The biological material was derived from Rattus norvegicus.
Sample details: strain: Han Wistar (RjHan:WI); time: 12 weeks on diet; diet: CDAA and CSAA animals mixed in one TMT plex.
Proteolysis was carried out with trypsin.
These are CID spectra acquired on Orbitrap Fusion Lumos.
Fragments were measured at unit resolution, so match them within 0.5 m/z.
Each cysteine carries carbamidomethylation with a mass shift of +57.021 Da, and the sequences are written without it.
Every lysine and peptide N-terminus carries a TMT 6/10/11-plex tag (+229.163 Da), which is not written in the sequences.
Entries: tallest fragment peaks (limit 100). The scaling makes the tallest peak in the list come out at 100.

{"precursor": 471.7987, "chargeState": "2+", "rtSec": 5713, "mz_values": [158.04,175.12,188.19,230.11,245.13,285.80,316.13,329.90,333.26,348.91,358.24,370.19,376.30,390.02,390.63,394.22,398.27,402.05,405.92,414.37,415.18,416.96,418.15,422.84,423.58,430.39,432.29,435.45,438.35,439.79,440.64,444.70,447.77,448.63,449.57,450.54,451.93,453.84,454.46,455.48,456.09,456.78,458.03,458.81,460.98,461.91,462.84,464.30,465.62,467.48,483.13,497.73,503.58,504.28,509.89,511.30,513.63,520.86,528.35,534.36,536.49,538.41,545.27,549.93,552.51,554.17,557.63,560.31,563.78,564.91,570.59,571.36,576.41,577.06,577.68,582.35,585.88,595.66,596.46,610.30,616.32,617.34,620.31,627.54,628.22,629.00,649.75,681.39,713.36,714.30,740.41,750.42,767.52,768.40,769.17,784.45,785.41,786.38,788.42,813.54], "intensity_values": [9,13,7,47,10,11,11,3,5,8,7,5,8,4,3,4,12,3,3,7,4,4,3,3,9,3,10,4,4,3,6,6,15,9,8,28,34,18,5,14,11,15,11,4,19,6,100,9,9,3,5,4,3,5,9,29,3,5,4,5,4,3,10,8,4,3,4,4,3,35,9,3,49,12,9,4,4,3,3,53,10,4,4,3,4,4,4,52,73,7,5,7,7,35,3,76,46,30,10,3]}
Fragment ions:
175.12,y1 +R
333.26,y3 +AS
432.29,y4 +V
545.27,y5 +L
616.32,y6 +A
398.27,b2 +PA
511.30,b3 +L
610.30,b4 +V
681.39,b5 +A
768.40,b6 +S
158.04,y1-NH3
245.13,y2-NH3
316.13,y3-NH3
750.42,b6-H2O
370.19,a2
462.84,parent-H2O(2+)
617.34,y6 isotope
Top hit: PALVASR
Certainty: 0.99
Next best: none
Modifications: only the fixed ones | Formula: C39[13C]4H76N11[15N]O11 | Theoretical neutral mass: 941.5861 Da | Mass error: -3.5 ppm | Intensity explained: 30% | Cleavages seen: 6 of 6 | Protein match: Carbamoyl-phosphate synthase [ammonia], mitochondrial (Cps1, P07756) | Species: Rattus norvegicus | Observed mass: 941.583 Da